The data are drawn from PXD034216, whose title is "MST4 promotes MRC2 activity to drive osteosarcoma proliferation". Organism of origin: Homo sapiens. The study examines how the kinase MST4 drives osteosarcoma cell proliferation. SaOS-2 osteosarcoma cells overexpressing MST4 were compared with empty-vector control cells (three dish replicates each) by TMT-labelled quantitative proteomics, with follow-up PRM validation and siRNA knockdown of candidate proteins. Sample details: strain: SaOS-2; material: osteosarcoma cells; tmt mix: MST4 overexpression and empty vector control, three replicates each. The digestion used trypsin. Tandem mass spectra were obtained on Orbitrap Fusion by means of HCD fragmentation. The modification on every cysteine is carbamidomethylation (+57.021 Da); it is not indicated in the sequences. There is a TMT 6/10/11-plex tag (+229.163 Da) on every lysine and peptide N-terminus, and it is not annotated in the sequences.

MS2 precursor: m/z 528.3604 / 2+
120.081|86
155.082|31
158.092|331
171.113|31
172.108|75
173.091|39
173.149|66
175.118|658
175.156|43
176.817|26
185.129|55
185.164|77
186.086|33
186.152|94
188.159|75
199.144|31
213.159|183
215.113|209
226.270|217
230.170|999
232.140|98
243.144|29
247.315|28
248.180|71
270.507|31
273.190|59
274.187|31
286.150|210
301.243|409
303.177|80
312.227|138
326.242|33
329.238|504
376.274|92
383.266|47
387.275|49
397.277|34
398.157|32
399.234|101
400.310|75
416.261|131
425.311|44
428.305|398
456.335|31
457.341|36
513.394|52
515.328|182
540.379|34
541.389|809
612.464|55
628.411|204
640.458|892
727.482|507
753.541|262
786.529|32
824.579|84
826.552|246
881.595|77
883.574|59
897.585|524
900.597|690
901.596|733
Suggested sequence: VVLVLAGR (confidence 0.99)
Chemical formula: C46[13C]4H91N12[15N]O11
Calculated mass: 1054.7066 Da
Mass error: -0.3 ppm
Share of listed intensity explained: 68%
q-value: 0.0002
Protein match: Large ribosomal subunit protein eL27 (RPL27, P61353)
Location: 10-17
Neutral mass: 1054.706 Da
Order taken from the database: none
Explained peaks:
- 175.118: y1
- 232.140: y2
- 303.177: y3
- 416.261: y4
- 515.328: y5
- 628.411: y6
- 727.482: y7
- 329.238: b1
- 428.305: b2
- 541.389: b3
- 640.458: b4
- 753.541: b5
- 824.579: b6
- 881.595: b7
- 158.092: y1-NH3
- 215.113: y2-NH3
- 286.150: y3-NH3
- 399.234: y4-NH3
- 301.243: a1
- 400.310: a2
- 513.394: a3
- 612.464: a4
- 185.129: internal LA
- 185.164: internal VL-CO
- 213.159: internal VL
- 312.227: internal VLV
- 326.242: internal LVL
- 397.277: internal LVLA
- 425.311: internal VLVL
- 230.170: intact tag